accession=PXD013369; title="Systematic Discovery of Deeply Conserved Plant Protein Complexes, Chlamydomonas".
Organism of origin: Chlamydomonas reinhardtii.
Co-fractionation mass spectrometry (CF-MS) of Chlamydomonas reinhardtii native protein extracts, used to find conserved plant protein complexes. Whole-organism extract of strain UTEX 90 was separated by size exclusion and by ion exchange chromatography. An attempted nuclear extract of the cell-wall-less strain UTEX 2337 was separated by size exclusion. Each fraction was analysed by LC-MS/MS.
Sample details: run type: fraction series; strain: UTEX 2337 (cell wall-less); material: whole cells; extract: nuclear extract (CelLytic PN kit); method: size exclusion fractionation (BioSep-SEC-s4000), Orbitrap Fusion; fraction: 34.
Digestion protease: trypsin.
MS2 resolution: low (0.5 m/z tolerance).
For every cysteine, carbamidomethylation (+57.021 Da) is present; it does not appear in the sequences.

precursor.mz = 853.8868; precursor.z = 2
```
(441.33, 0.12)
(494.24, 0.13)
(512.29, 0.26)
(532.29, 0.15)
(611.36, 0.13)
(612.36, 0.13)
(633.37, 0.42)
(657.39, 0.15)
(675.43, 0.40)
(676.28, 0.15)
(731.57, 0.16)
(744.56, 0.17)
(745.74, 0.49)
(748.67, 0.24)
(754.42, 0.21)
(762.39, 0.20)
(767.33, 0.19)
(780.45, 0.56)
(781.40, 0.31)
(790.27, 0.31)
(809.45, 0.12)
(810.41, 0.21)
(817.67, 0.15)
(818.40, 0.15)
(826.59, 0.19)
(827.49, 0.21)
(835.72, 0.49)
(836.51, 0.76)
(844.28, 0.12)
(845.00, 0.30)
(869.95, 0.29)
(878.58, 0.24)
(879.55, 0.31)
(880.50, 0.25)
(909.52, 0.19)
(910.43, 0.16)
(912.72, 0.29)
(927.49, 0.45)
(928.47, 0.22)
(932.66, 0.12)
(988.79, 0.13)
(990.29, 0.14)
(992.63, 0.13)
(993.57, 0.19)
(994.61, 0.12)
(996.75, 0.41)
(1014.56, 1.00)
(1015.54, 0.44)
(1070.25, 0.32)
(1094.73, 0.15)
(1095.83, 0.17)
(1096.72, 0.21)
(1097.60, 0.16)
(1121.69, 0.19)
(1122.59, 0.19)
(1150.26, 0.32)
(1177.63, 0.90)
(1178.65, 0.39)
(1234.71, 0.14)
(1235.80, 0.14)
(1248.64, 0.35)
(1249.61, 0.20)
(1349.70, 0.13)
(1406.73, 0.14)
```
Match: AGATGTAYSFFTNGDAR
Confidence in the match: 0.99
Alternative assignments: none in contention
Explained intensity: 45%
Backbone bonds with an ion: 11 of 16
Organism: Chlamydomonas reinhardtii
Order not shown by the fragments: N13-R17
Assignments: 532.29 -> y5, 633.37 -> y6 +T, 927.49 -> y8 +FF, 1014.56 -> y9 +S, 1177.63 -> y10 +Y, 1248.64 -> y11 +A, 1349.70 -> y12 +T, 1406.73 -> y13 +G, 754.42 -> y14(2+) +T, 790.27 -> y15(2+) +A, 818.40 -> y16(2+) +G, 441.33 -> b6-H2O, 512.29 -> b7-H2O, 675.43 -> y12(2+) or b8-H2O, 762.39 -> b9-H2O or y7-H2O, 780.45 -> y7 or b9, 909.52 -> b10-H2O or y8-H2O, 845.00 -> p-H2O(2+), 928.47 -> y8+i, 1015.54 -> y9+i, 1178.65 -> y10+i, 1249.61 -> y11+i